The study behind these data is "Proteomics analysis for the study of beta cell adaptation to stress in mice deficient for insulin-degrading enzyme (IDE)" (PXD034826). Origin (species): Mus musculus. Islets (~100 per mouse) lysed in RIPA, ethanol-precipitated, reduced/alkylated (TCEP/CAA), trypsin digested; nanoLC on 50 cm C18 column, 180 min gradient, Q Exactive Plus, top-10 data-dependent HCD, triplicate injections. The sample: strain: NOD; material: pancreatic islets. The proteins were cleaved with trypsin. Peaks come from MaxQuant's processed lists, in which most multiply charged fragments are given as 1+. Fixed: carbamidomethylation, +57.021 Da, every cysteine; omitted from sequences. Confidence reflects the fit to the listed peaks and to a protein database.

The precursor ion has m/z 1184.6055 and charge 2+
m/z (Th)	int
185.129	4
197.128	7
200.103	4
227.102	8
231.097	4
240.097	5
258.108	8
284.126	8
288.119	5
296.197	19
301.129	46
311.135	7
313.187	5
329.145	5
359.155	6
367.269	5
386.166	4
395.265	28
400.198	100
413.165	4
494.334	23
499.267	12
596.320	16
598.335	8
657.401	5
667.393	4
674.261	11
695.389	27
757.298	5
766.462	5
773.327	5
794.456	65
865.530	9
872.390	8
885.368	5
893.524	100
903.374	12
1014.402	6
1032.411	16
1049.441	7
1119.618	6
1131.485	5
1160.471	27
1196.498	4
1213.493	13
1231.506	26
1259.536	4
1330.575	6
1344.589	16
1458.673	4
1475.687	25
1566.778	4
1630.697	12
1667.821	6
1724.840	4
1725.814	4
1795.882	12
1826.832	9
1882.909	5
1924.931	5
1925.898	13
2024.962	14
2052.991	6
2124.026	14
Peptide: YHVPVVVVPEGSTSDTQEQAIL
Estimated probability: 99%
Precursor error: +0.3 ppm
Cleavages seen: 13 of 21
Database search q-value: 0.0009
Organism: Mus musculus
Stretches of unproven order: Y1-H2, P4-V5, P9-E10, G11-D15
Assigned peaks:
- 185.129: internal AI
- 197.128: internal VP
- 200.103: internal QA
- 227.102: internal PE
- 240.097: internal QE-H2O
- 258.108: internal QE
- 284.126: internal PEG
- 296.197: internal VPV
- 301.129: b2
- 311.135: internal EQA-H2O
- 313.187: internal QAI
- 329.145: internal EQA
- 359.155: internal TQE
- 386.166: internal QEQ
- 395.265: internal VPVV
- 400.198: b3
- 494.334: internal PVVVV
- 596.320: b5
- 667.393: a6
- 695.389: b6
- 766.462: a7
- 794.456: b7
- 865.530: a8
- 893.524: b8
- 1119.618: b10
- 1475.687: y14
- 1566.778: b15
- 1667.821: b16
- 1795.882: b17
- 1924.931: b18
- 2052.991: b19
- 2124.026: b20